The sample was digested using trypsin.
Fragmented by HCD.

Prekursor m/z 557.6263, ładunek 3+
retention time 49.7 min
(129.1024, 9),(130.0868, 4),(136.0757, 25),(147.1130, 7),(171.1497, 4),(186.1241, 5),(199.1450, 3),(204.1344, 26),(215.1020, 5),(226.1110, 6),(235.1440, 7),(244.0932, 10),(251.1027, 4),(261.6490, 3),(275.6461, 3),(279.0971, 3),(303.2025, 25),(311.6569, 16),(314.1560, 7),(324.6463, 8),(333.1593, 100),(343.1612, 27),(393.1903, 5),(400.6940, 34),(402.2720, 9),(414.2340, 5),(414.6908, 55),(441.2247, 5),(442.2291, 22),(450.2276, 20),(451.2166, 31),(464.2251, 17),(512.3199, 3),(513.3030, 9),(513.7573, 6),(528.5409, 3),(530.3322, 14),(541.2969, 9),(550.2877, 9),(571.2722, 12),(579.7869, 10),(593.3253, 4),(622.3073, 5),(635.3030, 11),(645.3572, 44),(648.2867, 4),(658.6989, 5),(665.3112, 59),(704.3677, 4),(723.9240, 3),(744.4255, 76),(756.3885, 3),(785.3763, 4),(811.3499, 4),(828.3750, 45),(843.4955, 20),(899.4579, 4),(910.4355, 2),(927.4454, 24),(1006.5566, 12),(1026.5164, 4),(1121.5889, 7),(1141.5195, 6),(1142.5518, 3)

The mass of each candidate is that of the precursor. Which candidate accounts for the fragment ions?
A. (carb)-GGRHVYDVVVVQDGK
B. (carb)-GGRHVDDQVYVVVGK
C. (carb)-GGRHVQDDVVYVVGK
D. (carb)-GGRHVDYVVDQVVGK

It is D, (carb)-GGRHVDYVVDQVVGK. Matches (b and y ions) = 17 for A, 14 for B, 11 for C and 25 for D.

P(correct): 99%
Annotated peaks: 147.1130 (y1), 204.1344 (y2), 303.2025 (y3), 402.2720 (y4), 530.3322 (y5), 645.3572 (y6), 744.4255 (y7), 843.4955 (y8), 1006.5566 (y9), 1121.5889 (y10), 314.1560 (b3), 451.2166 (b4), 226.1110 (b4^2), 550.2877 (b5), 275.6461 (b5^2), 665.3112 (b6), 333.1593 (b6^2), 828.3750 (b7), 414.6908 (b7^2), 927.4454 (b8), 464.2251 (b8^2), 1026.5164 (b9), 513.7573 (b9^2), 571.2722 (b10^2), 635.3030 (b11^2), 129.1024 (y1-H2O), 130.0868 (y1-NH3), 186.1241 (y2-H2O), 513.3030 (y5-NH3), 648.2867 (b6-NH3), 324.6463 (b6-NH3^2), 811.3499 (b7-NH3), 171.1497 (int VV-CO), 199.1450 (int VV), 215.1020 (int VD), 244.0932 (int DQ), 251.1027 (int DY-CO), 279.0971 (int DY), 343.1612 (int VDQ), 442.2291 (int VVDQ), 136.0757 (imm. Y)